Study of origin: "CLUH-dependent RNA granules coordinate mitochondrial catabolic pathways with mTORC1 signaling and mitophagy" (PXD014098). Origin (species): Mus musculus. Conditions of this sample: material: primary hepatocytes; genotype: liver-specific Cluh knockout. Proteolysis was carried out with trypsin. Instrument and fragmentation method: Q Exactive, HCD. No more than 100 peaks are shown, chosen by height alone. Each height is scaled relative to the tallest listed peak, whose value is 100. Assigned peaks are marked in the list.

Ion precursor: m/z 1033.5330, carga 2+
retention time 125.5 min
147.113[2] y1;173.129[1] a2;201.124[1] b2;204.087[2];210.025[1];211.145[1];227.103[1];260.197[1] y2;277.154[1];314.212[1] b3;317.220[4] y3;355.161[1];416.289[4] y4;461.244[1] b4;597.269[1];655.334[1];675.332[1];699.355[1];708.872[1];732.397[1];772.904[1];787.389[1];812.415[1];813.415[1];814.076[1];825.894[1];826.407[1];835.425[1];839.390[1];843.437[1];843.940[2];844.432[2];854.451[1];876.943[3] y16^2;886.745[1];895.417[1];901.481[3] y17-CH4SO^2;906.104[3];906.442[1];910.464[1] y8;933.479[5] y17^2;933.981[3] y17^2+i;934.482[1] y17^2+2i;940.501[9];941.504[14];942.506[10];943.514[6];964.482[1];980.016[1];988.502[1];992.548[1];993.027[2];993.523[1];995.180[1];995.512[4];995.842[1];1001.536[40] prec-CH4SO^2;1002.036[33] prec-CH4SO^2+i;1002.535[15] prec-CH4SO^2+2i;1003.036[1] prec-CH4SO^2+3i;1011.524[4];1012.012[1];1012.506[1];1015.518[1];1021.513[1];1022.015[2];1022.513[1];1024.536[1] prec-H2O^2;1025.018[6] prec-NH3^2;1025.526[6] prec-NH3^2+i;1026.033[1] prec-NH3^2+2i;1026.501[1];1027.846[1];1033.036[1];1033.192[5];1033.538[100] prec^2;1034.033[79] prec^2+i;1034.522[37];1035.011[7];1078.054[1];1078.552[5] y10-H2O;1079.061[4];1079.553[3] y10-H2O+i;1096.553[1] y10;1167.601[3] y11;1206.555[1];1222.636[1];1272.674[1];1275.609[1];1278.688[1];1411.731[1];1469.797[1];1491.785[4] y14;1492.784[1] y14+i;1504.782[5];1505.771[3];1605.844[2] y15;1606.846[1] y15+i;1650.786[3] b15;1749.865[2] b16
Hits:
  TVLM(ox)NPNIASVQTNEVGLK and a sodium ion in place of a proton (+21.982 Da), position not fixed by the fragments	very likely
Protein's organism: Mus musculus
Measured neutral mass: 2065.051 Da